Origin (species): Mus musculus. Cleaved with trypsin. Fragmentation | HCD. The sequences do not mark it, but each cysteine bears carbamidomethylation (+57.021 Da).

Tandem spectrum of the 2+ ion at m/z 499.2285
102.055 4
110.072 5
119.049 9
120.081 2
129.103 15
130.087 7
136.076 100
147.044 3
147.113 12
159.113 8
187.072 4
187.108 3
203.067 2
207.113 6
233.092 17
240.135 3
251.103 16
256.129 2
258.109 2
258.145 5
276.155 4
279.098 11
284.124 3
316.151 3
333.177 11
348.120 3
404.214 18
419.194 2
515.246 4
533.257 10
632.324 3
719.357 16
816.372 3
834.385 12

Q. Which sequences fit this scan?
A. YDSVEAGEK
Match confidence: very high

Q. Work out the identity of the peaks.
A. 102.06 (imm(E)), 129.10 (y1-H2O+), 130.09 (y1-NH3+), 136.08 (imm(Y)), 147.11 (y1+), 159.11 (internal SV-CO), 187.07 (internal GE), 187.11 (internal SV), 203.07 (internal DS), 251.10 (a2+), 258.11 (internal EAG), 258.15 (y2-H2O+), 276.16 (y2+), 279.10 (b2+), 316.15 (y3-NH3+), 333.18 (y3+), 348.12 (b3-H2O+), 404.21 (y4+), 515.25 (y5-H2O+), 533.26 (y5+), 632.32 (y6+), 719.36 (y7+), 816.37 (y8-H2O+), 834.39 (y8+)

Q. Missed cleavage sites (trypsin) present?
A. There are none.

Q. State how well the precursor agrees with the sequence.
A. m/z calculated: 499.2273. Resulting error: +2.4 ppm.

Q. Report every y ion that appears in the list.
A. y1, y2, y3, y4, y5, y6, y7 and y8.